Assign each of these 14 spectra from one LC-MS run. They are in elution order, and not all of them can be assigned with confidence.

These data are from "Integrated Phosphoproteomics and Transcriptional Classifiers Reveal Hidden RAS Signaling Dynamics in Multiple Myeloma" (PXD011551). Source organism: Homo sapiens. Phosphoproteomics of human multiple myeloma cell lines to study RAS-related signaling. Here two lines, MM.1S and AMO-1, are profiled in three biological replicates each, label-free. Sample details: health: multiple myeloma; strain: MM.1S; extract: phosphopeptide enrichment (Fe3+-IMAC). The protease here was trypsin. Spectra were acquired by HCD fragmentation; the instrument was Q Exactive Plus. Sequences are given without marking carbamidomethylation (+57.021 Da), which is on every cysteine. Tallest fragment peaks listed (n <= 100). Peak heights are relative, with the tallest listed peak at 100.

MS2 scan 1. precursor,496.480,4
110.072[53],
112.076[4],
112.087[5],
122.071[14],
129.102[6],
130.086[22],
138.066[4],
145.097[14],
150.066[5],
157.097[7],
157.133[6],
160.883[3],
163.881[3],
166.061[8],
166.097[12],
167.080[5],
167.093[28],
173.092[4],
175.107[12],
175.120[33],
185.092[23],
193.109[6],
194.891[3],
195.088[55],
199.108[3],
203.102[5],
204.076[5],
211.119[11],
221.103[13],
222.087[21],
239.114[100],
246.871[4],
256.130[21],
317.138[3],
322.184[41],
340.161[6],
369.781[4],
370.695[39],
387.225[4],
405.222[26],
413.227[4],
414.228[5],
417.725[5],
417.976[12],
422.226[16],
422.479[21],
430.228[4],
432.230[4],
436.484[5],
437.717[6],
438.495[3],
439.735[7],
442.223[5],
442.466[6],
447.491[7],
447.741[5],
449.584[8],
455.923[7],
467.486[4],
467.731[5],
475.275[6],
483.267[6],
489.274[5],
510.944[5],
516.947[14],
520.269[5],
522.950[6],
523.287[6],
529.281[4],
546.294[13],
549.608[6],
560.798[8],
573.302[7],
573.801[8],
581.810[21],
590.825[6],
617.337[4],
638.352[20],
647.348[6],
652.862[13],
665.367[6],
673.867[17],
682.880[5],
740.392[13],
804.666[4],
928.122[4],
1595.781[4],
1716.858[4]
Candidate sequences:
1. THTT[Phospho]ALAGRS[Phospho]PSPASGRR | about even, 55%
2. THTT[Phospho]ALAGRSPS[Phospho]PASGRR | less likely, 35%
Positional isomers that this scan does not fully resolve.
Fragment assignments (first sequence):
  175.120 y1
  130.086 y3+++
  475.275 y4
  322.184 y6++
  414.228 y8++
  239.114 b2
  340.161 b3
  529.281 y5-NH3
  405.222 y8-H2O++
  590.825 y12-H3PO4++
  682.880 y14-H3PO4++
  221.103 b2-H2O
  211.119 a2
  256.130 int(SPA)
  110.072 H immonium
  112.087 R-NH3 immonium

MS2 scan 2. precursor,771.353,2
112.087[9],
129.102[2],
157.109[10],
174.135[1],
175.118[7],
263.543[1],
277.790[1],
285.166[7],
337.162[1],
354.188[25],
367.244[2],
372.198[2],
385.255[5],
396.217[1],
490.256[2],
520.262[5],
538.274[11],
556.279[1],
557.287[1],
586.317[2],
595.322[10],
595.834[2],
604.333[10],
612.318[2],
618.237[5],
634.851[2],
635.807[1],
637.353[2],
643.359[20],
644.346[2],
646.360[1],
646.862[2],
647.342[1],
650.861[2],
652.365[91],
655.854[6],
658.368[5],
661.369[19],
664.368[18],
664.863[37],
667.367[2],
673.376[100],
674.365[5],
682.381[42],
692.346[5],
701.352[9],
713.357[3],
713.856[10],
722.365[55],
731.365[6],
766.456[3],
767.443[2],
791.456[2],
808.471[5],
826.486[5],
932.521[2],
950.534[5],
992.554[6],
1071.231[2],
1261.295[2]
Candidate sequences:
1. RQS[Phospho]PS[Phospho]PSTRPIR | about even, 55%
2. RQS[Phospho]PSPS[Phospho]TRPIR | less likely, 20%
3. RQS[Phospho]PSPST[Phospho]RPIR | less likely, 10%
Positional isomers that this scan does not fully resolve.
Fragment assignments (first sequence):
  175.118 y1
  385.255 y3
  826.486 y7
  285.166 b2
  157.109 y1-H2O
  367.244 y3-H2O
  808.471 y7-H2O
  992.554 y9-H3PO4
  354.188 b3-H3PO4
  618.237 b5-H3PO4
  722.365 precursor-H3PO4++
  112.087 R-NH3 immonium

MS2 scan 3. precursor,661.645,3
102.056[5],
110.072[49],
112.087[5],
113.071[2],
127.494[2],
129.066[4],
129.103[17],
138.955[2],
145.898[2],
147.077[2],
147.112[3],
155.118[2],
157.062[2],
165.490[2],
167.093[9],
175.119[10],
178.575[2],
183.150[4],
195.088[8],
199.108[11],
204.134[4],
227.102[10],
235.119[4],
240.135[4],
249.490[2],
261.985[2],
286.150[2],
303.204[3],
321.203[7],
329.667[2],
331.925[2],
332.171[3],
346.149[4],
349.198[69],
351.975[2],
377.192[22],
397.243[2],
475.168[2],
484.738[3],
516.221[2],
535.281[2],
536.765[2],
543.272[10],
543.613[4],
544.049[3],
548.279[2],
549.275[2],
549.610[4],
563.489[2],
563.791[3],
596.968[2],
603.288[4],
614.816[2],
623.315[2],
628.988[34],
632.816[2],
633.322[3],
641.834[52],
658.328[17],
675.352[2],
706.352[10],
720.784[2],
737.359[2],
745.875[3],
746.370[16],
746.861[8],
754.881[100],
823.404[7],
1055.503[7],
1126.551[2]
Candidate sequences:
1. S[Phospho]LGHPEPLSNGRPQGNSR | highly likely, 90%
Fragment assignments:
  175.119 y1
  658.328 y6
  329.667 y6++
  536.765 y10++
  641.834 y12++
  706.352 y13++
  754.881 y14++
  823.404 y15++
  549.275 y15+++
  475.168 b4
  484.738 y9-NH3++
  1055.503 y10-NH3
  633.322 y12-NH3++
  745.875 y14-H2O++
  746.370 y14-NH3++
  240.135 b3-H3PO4
  377.192 b4-H3PO4
  603.288 b6-H3PO4
  628.988 precursor-H3PO4+++
  167.093 int(GH-CO)
  195.088 int(GH)
  199.108 int(PE-CO)
  227.102 int(PE)
  235.119 int(HP)
  102.056 E immonium
  110.072 H immonium
  112.087 R-NH3 immonium
  549.610 y15+++ M+1

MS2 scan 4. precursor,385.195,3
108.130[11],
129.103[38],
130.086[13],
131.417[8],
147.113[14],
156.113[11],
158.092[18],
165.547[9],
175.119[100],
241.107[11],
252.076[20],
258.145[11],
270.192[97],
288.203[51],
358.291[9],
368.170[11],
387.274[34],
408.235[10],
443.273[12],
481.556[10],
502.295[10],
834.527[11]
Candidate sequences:
1. RLS[Phospho]SQDVLR | about even, 55%
2. RLSS[Phospho]QDVLR | about even, 40%
Positional isomers that this scan does not fully resolve.
Fragment assignments (first sequence):
  175.119 y1
  288.203 y2
  387.274 y3
  502.295 y4
  270.192 b2
  158.092 y1-NH3

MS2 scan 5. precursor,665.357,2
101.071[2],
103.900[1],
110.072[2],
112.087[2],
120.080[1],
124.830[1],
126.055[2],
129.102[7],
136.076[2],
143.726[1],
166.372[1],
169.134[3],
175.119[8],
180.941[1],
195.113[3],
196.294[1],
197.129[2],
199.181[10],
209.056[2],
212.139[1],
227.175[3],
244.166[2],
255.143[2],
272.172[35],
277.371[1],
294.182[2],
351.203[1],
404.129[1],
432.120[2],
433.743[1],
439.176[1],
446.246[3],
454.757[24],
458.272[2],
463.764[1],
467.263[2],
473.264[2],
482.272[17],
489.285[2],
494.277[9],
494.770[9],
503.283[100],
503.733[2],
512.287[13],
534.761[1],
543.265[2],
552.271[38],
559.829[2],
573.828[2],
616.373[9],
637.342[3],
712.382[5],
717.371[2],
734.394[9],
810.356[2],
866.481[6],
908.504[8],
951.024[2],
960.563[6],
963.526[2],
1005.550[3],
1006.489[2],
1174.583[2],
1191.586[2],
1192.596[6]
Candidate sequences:
1. LLPPVGTGRS[Phospho]PR | almost certain, 98%
Fragment assignments:
  175.119 y1
  272.172 y2
  439.176 y3
  810.356 y7
  1006.489 y9
  552.271 y10++
  227.175 b2
  255.143 y2-NH3
  712.382 y7-H3PO4
  908.504 y9-H3PO4
  454.757 y9-H3PO4++
  1005.550 y10-H3PO4
  503.283 y10-H3PO4++
  543.265 y10-H2O++
  559.829 y11-H3PO4++
  960.563 b10-H3PO4
  199.181 a2
  616.373 precursor-H3PO4++
  169.134 int(PV-CO)
  195.113 int(PP)
  197.129 int(PV)
  294.182 int(PPV)
  351.203 int(PPVG)
  112.087 R-NH3 immonium

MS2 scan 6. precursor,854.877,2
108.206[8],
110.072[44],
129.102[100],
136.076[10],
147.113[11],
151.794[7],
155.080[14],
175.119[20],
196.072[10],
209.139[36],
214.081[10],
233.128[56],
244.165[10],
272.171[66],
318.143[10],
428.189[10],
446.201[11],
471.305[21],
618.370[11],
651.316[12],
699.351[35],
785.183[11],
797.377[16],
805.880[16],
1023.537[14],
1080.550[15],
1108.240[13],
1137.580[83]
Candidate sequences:
1. SS[Phospho]GPYGGGGQYFAKPR | about even, 50%
2. S[Phospho]SGPYGGGGQYFAKPR | about even, 45%
Positional isomers that this scan does not fully resolve.
Fragment assignments (first sequence):
  175.119 y1
  272.171 y2
  471.305 y4
  618.370 y5
  1023.537 y9
  1080.550 y10
  1137.580 y11
  699.351 y13++
  214.081 b3-H3PO4
  805.880 precursor-H3PO4++
  155.080 int(GP)
  318.143 int(GPY)
  136.076 Y immonium

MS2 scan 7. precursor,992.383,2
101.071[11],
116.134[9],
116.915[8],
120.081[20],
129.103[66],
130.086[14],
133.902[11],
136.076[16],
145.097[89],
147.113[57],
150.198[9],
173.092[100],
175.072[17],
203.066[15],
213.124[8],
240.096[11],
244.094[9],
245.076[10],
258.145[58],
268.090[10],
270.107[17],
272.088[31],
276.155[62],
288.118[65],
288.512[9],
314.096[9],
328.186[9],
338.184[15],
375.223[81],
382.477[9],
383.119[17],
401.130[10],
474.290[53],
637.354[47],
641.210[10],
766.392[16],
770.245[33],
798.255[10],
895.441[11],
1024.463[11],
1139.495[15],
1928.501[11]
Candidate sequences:
1. TADSSS[Phospho]SEDEEEYVVEK | about even, 40%
2. TADSSSS[Phospho]EDEEEYVVEK | less likely, 35%
3. TADSS[Phospho]SSEDEEEYVVEK | less likely, 20%
Positional isomers that this scan does not fully resolve.
Fragment assignments (first sequence):
  147.113 y1
  276.155 y2
  375.223 y3
  474.290 y4
  637.354 y5
  766.392 y6
  895.441 y7
  1139.495 y9
  173.092 b2
  288.118 b3
  129.103 y1-H2O
  130.086 y1-NH3
  258.145 y2-H2O
  270.107 b3-H2O
  145.097 a2
  175.072 int(SS)
  203.066 int(DS)
  245.076 int(ED)
  328.186 int(VVE)
  136.076 Y immonium

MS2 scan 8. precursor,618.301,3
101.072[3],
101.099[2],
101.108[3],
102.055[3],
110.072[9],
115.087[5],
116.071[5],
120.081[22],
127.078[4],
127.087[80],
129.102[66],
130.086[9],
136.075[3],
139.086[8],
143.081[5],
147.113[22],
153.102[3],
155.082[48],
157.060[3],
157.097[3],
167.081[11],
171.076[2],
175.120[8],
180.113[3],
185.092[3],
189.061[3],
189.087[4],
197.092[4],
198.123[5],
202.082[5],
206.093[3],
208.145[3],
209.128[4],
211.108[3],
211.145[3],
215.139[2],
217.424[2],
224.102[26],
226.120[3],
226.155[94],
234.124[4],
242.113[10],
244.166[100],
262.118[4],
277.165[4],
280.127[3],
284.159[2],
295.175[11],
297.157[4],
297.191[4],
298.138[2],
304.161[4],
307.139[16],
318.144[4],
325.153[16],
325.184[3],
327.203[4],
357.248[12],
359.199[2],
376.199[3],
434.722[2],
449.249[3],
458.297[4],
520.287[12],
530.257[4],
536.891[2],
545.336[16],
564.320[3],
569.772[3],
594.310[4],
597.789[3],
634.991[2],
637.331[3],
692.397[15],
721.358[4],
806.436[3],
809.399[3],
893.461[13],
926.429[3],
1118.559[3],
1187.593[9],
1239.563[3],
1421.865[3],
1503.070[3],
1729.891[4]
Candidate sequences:
1. GPSTPKS[Phospho]PGASNFSTLPK | highly likely, 95%
Fragment assignments:
  147.113 y1
  244.166 y2
  357.248 y3
  458.297 y4
  545.336 y5
  692.397 y6
  806.436 y7
  893.461 y8
  155.082 b2
  242.113 b3
  129.102 y1-H2O
  130.086 y1-NH3
  226.155 y2-H2O
  1187.593 y12-H3PO4
  594.310 y12-H3PO4++
  224.102 b3-H2O
  325.153 b4-H2O
  637.331 b7-H3PO4
  127.087 a2
  157.097 int(PS-CO)
  167.081 int(PS-H2O)
  171.076 int(ST-H2O)
  185.092 int(PS)
  189.087 int(ST)
  202.082 int(SN)
  211.145 int(LP)
  215.139 int(TL)
  226.120 int(PGA)
  234.124 int(NF-CO)
  262.118 int(NF)
  327.203 int(TPK)
  101.108 K immonium
  120.081 F immonium

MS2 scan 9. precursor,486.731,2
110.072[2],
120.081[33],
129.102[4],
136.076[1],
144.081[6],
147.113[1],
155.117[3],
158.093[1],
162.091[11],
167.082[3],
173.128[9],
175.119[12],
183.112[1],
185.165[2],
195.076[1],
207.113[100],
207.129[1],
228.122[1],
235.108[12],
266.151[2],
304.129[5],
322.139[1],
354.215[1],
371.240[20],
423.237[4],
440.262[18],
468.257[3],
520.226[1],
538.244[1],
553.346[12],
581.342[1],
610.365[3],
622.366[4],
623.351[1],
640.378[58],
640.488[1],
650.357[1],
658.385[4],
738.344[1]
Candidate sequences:
1. SFSIS[Phospho]PVR | almost certain, 99%
Fragment assignments:
  175.119 y1
  371.240 y3
  235.108 b2
  322.139 b3
  158.093 y1-NH3
  354.215 y3-NH3
  440.262 y4-H3PO4
  520.226 y4-H2O
  553.346 y5-H3PO4
  640.378 y6-H3PO4
  304.129 b3-H2O
  207.113 a2
  120.081 F immonium

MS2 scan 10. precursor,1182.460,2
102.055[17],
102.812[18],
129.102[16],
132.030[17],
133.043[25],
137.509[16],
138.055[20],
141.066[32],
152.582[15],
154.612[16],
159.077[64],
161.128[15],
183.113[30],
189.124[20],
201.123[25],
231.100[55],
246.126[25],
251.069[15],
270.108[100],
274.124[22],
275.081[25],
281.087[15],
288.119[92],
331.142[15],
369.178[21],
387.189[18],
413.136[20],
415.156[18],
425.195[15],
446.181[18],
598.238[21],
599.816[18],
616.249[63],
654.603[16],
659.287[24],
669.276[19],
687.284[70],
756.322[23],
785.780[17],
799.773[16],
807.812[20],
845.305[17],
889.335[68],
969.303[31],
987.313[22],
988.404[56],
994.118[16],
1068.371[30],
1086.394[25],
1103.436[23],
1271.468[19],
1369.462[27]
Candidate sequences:
1. ECRTS[Phospho]ASDVDADNNCLGTEVA | about even, 55%
2. ECRT[Phospho]SASDVDADNNCLGTEVA | less likely, 30%
Positional isomers that this scan does not fully resolve.
Fragment assignments (first sequence):
  189.124 y2
  446.181 b3
  987.313 b8
  1086.394 b9
  616.249 b5-H3PO4
  687.284 b6-H3PO4
  889.335 b8-H3PO4
  969.303 b8-H2O
  988.404 b9-H3PO4
  1068.371 b9-H2O
  1103.436 b10-H3PO4
  1369.462 b12-H2O
  799.773 b14-NH3++
  102.055 a1
  270.108 int(GTE-H2O)
  288.119 int(GTE)
  331.142 int(CLG)
  387.189 int(GTEV)
  415.156 int(ADNN)
  133.043 C(cam) immonium

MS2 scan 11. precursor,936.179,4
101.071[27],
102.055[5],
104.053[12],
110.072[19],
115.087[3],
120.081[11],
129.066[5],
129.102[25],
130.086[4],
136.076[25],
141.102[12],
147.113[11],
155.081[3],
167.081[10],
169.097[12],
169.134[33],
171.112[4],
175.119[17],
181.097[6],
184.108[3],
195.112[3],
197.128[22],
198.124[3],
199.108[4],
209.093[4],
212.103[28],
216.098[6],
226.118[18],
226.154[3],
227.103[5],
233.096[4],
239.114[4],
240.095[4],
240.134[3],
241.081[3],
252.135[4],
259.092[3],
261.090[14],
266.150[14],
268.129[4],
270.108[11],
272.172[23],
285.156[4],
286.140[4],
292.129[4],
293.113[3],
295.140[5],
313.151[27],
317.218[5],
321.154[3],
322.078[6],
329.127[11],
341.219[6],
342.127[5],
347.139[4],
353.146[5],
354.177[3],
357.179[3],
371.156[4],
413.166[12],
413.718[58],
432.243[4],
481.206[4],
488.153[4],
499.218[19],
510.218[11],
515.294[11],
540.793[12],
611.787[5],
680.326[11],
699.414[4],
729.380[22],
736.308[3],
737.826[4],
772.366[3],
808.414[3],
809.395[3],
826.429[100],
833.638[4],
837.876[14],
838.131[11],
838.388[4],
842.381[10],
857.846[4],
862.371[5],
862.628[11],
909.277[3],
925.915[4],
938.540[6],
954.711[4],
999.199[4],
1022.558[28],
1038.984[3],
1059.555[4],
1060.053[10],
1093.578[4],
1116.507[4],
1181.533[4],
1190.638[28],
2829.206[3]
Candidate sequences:
1. MSQPGS[Phospho]PSPKTPTPST[Phospho]PGDTQPNTPAPVPPAEDGIK | less likely, 5%
2. MSQPGS[Phospho]PSPKTPTPSTPGDTQPNT[Phospho]PAPVPPAEDGIK | less likely, 5%
3. MSQPGS[Phospho]PS[Phospho]PKTPTPSTPGDTQPNTPAPVPPAEDGIK | less likely, 5%
4. MSQPGS[Phospho]PSPKT[Phospho]PTPSTPGDTQPNTPAPVPPAEDGIK | less likely, 5%
Positional isomers that this scan does not fully resolve.
Fragment assignments (first sequence):
  147.113 y1
  317.218 y3
  432.243 y4
  729.380 y7
  826.429 y8
  413.718 y8++
  1022.558 y10
  1093.578 y11
  1190.638 y12
  347.139 b3
  129.102 y1-H2O
  130.086 y1-NH3
  808.414 y8-H2O
  809.395 y8-NH3
  329.127 b3-H2O
  266.150 int(PAP)
  268.129 int(TPS-H2O)
  270.108 int(PGD)
  286.140 int(TPS)
  295.140 int(SQP-H2O)
  313.151 int(SQP)
  322.078 int(PGS[Phospho])
  371.156 int(PGDT)
  413.166 int(PAED)
  499.218 int(PGDTQ)
  510.218 int(PPAED)
  101.071 Q immonium
  102.055 E immonium
  104.053 M immonium

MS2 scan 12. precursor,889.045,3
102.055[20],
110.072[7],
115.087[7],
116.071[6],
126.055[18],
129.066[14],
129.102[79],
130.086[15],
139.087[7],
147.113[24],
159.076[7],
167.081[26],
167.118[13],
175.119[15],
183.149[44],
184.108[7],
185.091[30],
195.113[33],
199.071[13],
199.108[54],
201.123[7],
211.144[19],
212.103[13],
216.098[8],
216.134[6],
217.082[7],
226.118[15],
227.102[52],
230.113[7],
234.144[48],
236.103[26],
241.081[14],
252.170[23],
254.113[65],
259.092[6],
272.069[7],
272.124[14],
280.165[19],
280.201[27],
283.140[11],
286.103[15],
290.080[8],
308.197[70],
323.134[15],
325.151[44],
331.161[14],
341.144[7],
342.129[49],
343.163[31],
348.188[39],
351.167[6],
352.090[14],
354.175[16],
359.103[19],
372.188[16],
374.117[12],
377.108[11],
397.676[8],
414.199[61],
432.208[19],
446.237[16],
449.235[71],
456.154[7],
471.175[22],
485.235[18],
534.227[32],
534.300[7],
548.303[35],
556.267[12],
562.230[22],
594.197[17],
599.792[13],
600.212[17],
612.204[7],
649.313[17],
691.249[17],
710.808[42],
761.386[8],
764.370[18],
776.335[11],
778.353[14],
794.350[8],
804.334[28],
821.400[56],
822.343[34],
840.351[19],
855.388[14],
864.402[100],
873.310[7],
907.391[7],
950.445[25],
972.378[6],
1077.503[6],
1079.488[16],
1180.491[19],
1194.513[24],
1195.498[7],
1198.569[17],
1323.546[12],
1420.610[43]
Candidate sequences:
1. ECSPSS[Phospho]PLPPLPEDEEGSEVTNSK | about even, 60%
2. ECS[Phospho]PSSPLPPLPEDEEGSEVTNSK | less likely, 25%
3. ECSPS[Phospho]SPLPPLPEDEEGSEVTNSK | less likely, 15%
Positional isomers that this scan does not fully resolve.
Fragment assignments (first sequence):
  147.113 y1
  234.144 y2
  348.188 y3
  449.235 y4
  548.303 y5
  821.400 y8
  950.445 y9
  1079.488 y10
  1194.513 y11
  1323.546 y12
  1420.610 y13
  710.808 y13++
  864.402 y16++
  290.080 b2
  377.108 b3
  129.102 y1-H2O
  130.086 y1-NH3
  216.134 y2-H2O
  331.161 y3-NH3
  432.208 y4-NH3
  272.069 b2-H2O
  359.103 b3-H2O
  456.154 b4-H2O
  840.351 b8-H3PO4
  102.055 a1
  254.113 int(SPS-H2O)
  272.124 int(SPS)
  308.197 int(PLP)
  342.129 int(PED)
  352.090 int(PSS[Phospho])
  374.117 int(EDE)
  471.175 int(PEDE)
  562.230 int(PSS[Phospho]PL)
  600.212 int(PEDEE)

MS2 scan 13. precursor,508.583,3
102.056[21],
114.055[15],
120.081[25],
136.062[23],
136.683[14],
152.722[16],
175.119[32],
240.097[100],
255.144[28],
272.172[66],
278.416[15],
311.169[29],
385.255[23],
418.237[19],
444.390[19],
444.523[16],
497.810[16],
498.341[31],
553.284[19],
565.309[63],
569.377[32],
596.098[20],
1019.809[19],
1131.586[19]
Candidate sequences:
1. IGS[Phospho]MTGAEQALLPR | about even, 60%
2. IGSMT[Phospho]GAEQALLPR | less likely, 30%
Positional isomers that this scan does not fully resolve.
Fragment assignments (first sequence):
  175.119 y1
  272.172 y2
  385.255 y3
  498.341 y4
  569.377 y5
  255.144 y2-NH3
  102.056 E immonium

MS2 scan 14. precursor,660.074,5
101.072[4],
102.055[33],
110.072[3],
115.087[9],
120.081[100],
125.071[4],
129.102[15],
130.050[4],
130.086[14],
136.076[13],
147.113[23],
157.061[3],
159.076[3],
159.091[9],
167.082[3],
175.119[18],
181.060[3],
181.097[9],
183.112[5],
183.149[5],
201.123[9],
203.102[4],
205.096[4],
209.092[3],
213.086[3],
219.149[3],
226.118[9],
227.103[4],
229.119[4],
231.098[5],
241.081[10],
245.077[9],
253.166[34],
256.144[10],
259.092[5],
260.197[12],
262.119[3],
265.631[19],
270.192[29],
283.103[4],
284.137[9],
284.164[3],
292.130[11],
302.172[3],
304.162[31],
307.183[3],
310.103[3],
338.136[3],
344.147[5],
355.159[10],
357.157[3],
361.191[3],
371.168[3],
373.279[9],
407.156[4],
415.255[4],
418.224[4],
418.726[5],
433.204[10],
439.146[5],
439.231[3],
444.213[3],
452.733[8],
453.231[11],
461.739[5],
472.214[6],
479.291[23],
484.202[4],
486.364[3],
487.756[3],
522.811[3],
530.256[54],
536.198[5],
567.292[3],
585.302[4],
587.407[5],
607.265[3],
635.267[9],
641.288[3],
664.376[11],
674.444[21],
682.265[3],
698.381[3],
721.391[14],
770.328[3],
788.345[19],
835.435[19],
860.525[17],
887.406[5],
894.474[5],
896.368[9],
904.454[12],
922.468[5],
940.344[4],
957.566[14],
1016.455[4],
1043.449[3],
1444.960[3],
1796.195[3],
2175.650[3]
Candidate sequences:
1. YQDEVFGGFVTEPQEES[Phospho]EEEVEEPEER | about even, 50%
2. YQDEVFGGFVT[Phospho]EPQEESEEEVEEPEER | about even, 45%
Positional isomers that this scan does not fully resolve.
Fragment assignments (first sequence):
  175.119 y1
  304.162 y2
  433.204 y3
  530.256 y4
  265.631 y4++
  788.345 y6
  887.406 y7
  444.213 y7++
  1016.455 y8
  292.130 b2
  407.156 b3
  536.198 b4
  635.267 b5
  896.368 b8
  1043.449 b9
  641.288 y5-H2O
  770.328 y6-H2O
  262.119 int(FGG)
  344.147 int(DEV)
  355.159 int(EPQ)
  484.202 int(EPQE)
  101.072 Q immonium
  102.055 E immonium
  120.081 F immonium
  136.076 Y immonium